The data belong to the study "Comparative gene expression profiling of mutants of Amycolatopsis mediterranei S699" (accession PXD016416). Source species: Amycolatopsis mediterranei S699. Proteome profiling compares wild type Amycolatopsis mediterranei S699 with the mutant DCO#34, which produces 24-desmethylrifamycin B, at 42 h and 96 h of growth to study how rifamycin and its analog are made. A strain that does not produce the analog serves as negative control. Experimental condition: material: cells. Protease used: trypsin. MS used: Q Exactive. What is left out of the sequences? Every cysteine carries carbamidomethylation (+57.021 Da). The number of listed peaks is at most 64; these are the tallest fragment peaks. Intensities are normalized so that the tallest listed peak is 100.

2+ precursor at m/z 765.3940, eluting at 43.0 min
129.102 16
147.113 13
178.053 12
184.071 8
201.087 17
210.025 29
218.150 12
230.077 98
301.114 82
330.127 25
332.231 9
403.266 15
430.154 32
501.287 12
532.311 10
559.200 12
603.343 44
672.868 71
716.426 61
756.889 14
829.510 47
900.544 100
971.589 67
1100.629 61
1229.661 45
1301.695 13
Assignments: y1 +K = 147.113; y3 +GK = 332.231; y4 +A = 403.266; y5 +E = 532.311; y6 +A = 603.343; y7 +I = 716.426; y8 +I = 829.510; y9 +A = 900.544; y10 +A = 971.589; y11 +E = 1100.629; y12 +E = 1229.661; b2 +ND = 230.077; b3 +A = 301.114; b4 +E = 430.154; b5 +E = 559.200; y1-H2O = 129.102; parent-NH3^2 = 756.889; internal AE = 201.087; internal AEE = 330.127
Plausible peptides:
1. NDAEEAAIIAEAGKK (99%)
Molecular formula: C64H108N18O25
Calculated monoisotopic mass: 1528.7733 Da
Precursor error: +0.1 ppm
Matched intensity: 83%
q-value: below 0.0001
Protein: Protein translocase subunit SecA (secA, A0A9R0NSB5)
Location: 472-486
Organism: Amycolatopsis mediterranei
Measured neutral mass: 1528.773 Da
Order not shown by the fragments: N1-D2, G13-K14